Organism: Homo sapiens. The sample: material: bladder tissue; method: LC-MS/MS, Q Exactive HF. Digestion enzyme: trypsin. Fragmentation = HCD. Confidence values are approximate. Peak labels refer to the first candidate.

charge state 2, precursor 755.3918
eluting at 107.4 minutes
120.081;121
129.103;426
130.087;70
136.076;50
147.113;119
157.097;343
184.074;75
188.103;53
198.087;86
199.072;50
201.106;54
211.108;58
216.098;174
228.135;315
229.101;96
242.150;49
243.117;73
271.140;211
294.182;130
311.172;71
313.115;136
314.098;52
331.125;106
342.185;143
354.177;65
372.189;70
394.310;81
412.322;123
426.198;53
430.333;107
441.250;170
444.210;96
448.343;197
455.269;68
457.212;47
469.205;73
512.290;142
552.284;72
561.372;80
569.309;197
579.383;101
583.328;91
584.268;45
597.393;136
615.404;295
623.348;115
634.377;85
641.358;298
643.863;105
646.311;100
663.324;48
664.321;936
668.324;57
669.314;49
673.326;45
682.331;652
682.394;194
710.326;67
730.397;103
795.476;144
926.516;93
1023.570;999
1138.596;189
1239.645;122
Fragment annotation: F immonium = 120.081, a1 = 129.103, y1-NH3 = 130.087, y1 = 147.113, b1 = 157.097, internal-NT-CO = 188.103, internal-NT-H2O = 198.087, internal-PM-CO = 201.106, internal-NT = 216.098, internal-PM = 229.101, internal-LQ = 242.150, b2 = 271.140, y2 = 294.182, internal-NTD-H2O = 313.115, internal-NTD = 331.125, internal-PML = 342.185, b3-H2O = 354.177, b3 = 372.189, y3 = 441.250, internal-PMLL = 455.269, internal-DPML = 457.212, b4-H2O = 469.205, y8++ = 512.290, y4-NH3 = 552.284, y4 = 569.309, internal-PMLLQ = 583.328, b5 = 584.268, y5 = 682.394, internal-PMLLQF = 730.397, y6 = 795.476, y7 = 926.516, y8 = 1023.570, y9 = 1138.596, y10 = 1239.645
Top candidate: [Carbamyl]-LNTDPMLLQFFK, very strong
Mods: carbamylation on the N-terminus
Elemental formula: C70H108N16O19S
Calculated monoisotopic mass: 1508.7697 Da
Precursor error: -0.5 ppm
Share of listed intensity explained: 53%
Bond coverage: 11 of 11
Protein match: Ubiquitin carboxyl-terminal hydrolase 7 (USP7, Q93009)
Location: 830-841
Precursor neutral mass: 1508.769 Da
Order not fixed by the main ion series: none